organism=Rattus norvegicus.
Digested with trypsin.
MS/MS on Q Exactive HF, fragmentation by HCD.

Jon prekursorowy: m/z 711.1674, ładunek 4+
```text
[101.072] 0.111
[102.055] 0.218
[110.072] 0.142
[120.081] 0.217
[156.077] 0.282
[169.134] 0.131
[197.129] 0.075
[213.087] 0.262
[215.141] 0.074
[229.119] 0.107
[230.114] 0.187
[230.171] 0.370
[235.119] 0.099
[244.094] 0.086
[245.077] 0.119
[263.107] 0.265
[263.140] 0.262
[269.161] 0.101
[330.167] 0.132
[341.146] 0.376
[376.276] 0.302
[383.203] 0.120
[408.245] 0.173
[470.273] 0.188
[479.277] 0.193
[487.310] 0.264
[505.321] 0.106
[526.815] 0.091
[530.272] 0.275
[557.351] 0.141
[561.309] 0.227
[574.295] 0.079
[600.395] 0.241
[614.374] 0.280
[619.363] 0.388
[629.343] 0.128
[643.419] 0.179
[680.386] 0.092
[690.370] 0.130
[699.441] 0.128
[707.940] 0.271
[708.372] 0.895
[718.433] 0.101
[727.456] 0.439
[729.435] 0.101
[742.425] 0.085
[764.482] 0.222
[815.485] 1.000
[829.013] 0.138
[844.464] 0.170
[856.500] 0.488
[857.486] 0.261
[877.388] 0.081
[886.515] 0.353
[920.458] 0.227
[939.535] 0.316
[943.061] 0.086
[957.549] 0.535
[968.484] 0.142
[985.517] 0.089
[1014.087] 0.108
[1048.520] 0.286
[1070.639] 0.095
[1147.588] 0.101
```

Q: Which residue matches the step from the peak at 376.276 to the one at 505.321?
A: Between the peaks lies a gap of 129.045, matching glutamate (E), for which the residue mass is 129.043.

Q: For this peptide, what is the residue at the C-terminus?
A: Residue: lysine (K).

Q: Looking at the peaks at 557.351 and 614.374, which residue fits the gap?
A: The observed gap, 57.023, agrees with the residue mass of glycine (G), 57.021.

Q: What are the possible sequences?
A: (tmt)-VIDGLETLDELEK(tmt)LPVNEK(tmt)
Probability correct: 0.99
Next best: nothing close

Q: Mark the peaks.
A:
y1: 376.276
y2: 505.321
y3: 619.363
y4: 718.433
y5: 815.485
y5++: 408.245
y7++: 643.419
y8++: 707.940
y9++: 764.482
y11++: 886.515
y12++: 943.061
b3: 557.351
b4: 614.374
b5: 727.456
b6: 856.500
b7: 957.549
b8: 1070.639
b14++: 1014.087
y2-H2O: 487.310
b7-H2O: 939.535
internal PV-CO: 169.134
internal PV: 197.129
internal TL: 215.141
internal ID: 229.119
internal NE: 244.094
internal DE: 245.077
internal TLD: 330.167
internal LEK(tmt): 600.395
internal ELEK(tmt): 729.435
immonium E: 102.055
tag ion: 230.171

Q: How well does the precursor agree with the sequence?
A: The error is +1.7 ppm, given a calculated m/z of 711.1662.

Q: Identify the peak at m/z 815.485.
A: m/z 815.485 is due to y5, that is, the last 5 residues (PVNEK), charge 1+.

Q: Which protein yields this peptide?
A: Peptidyl-prolyl cis-trans isomerase-like 3 (Ppil3, Q812D3), residues 121 to 139.